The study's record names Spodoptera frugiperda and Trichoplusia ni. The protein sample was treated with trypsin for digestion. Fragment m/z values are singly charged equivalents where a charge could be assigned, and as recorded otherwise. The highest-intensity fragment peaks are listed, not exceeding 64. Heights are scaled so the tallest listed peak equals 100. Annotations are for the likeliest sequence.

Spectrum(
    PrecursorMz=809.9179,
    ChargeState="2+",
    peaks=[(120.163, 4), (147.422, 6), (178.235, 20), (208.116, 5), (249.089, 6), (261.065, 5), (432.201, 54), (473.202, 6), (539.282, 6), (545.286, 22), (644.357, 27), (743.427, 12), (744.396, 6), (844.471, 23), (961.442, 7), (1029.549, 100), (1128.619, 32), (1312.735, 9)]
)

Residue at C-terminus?
Arginine (R).

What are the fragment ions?
y(3) 432.20
y(4) 545.29
y(5) 644.36
y(6) 743.43
y(7) 844.47
y(9) 1029.55
y(10) 1128.62
b(4)-H2O 473.20
internal-TM[Oxidation] 249.09

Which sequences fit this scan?
1. IETM[Oxidation]VGQTVVLPC[Carbamidomethyl]R [secure]

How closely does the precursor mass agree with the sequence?
-0.4 ppm, based on a calculated m/z of 809.9182.